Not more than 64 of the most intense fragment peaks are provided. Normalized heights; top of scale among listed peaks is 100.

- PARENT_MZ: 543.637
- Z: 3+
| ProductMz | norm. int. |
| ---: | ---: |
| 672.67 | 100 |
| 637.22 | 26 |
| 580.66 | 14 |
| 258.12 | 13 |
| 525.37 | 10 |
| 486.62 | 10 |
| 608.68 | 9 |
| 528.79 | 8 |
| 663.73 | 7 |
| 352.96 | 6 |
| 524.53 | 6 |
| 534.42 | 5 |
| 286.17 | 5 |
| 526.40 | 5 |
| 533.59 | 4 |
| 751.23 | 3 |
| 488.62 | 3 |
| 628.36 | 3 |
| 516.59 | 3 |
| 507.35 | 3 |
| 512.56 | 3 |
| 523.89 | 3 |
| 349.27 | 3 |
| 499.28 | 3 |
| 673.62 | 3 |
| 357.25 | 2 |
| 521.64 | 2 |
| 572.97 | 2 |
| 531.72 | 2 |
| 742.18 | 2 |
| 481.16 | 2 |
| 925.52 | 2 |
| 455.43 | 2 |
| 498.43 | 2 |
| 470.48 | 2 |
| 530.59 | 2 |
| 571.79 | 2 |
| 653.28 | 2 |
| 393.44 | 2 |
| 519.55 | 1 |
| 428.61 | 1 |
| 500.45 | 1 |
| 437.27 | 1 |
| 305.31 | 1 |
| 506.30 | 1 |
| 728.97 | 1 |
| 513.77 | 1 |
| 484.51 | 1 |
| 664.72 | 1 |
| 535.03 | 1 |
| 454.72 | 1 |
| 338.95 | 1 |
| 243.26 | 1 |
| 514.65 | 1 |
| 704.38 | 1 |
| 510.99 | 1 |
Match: [Carbamidomethyl]-DLALAIRDSERQGK
P(correct): 75%
Other possibilities: D[Carbamidomethyl]LALAIRDSERQGK, 10%
Same sequence; the site is what is uncertain.
Protein match: Macrophage-capping protein (Capg, P24452)
Organism: Mus musculus
Measured neutral mass: 1627.889 Da
Peak identities (best match):
a2: 258.12
b2: 286.17
b3: 357.25
y13+++: 486.62
y10++: 580.66
y11++: 637.22
y12++: 672.67

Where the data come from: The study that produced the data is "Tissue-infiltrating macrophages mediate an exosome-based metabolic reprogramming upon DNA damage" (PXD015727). Organism(s): Mus musculus. Sample details: run type: fraction series; material: bone marrow-derived macrophage conditioned medium; medium: serum-free medium; time: 24 hours culture; extract: SDS-PAGE gel slices, in-gel trypsin digest. Digestion protease: trypsin. Data were collected on LTQ Orbitrap. MS2 resolution: low (0.5 m/z tolerance).